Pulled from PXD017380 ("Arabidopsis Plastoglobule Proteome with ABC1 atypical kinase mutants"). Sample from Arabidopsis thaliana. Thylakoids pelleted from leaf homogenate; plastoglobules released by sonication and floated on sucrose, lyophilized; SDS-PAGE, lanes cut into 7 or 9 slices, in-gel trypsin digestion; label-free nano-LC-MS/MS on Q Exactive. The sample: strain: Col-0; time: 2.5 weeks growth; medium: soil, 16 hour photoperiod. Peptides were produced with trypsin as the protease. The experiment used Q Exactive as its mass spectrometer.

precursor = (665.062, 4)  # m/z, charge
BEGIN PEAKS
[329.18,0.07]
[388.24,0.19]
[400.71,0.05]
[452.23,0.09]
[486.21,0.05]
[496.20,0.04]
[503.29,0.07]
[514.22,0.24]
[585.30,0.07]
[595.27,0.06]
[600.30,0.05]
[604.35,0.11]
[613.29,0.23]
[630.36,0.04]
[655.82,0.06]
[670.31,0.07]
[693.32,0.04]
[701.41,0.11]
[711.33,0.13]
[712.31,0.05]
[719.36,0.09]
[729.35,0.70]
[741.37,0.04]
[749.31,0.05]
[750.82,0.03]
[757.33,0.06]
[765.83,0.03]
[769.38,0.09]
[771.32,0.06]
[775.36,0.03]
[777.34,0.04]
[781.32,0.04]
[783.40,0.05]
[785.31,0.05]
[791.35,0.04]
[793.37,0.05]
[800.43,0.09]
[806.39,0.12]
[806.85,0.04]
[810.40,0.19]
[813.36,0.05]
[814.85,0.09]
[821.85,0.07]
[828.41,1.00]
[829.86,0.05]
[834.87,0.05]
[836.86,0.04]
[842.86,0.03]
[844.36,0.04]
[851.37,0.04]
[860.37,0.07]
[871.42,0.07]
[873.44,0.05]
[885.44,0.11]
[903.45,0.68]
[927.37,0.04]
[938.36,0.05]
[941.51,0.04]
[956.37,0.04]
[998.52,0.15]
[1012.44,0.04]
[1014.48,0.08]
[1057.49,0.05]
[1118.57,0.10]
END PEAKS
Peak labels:
452.23: y9++
503.29: y5+
514.22: int. PETGE
600.30: b6+
613.29: int. PETGEV
711.33: b7-H2O+
712.31: b7-NH3+
719.36: y7+
729.35: b7+
757.33: b14++
806.39: y8+
810.40: b8-H2O+
821.85: y15-NH3++
828.41: b8+
885.44: y9-H2O+
903.45: y9+
941.51: b9+
998.52: b10+
1014.48: y10-NH3+
Possible peptides:
* SKPETGEVIGVFESLQPSDTDLGAK + an iron(III) ion in place of three protons (+52.911 Da) (site open)	40%